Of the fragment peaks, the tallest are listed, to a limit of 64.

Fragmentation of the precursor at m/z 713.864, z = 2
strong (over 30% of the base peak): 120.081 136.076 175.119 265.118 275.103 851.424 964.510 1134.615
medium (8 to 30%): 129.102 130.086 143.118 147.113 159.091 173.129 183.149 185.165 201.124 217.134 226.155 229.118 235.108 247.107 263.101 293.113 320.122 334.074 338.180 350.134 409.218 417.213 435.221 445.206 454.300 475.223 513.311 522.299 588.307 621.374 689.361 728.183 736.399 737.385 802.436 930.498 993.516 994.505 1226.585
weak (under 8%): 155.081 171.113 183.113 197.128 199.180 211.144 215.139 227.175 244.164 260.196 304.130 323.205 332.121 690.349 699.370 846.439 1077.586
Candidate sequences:
* EYGIIDDVLAYR | 0.99
Mods: none; Chemical formula: C65H99N15O21; Calculated monoisotopic mass: 1425.7140 Da; Share of listed intensity explained: 57%; Cleavages seen: 10 of 11; Order taken from the database: E1-Y2
Assigned peaks: 136.08 -> imm(Y) | 143.12 -> int(GI-28) | 171.11 -> int(GI) | 175.12 -> y1 | 199.18 -> int(II-28) | 201.12 -> int(ID-28) | 227.18 -> int(II) | 229.12 -> int(ID) | 235.11 -> int(AY) | 265.12 -> a2 | 275.10 -> b2-18 | 293.11 -> b2 | 332.12 -> b3-18 | 338.18 -> y2 | 350.13 -> b3 | 409.22 -> y3 | 417.21 -> y7-18(2+) | 445.21 -> b4-18 | 522.30 -> y4 | 621.37 -> y5 | 736.40 -> y6 | 851.42 -> y7 | 964.51 -> y8 | 1077.59 -> y9 | 1134.62 -> y10

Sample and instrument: Cleaved with trypsin. For these measurements the instrument was Q Exactive HF and fragmentation was done by HCD.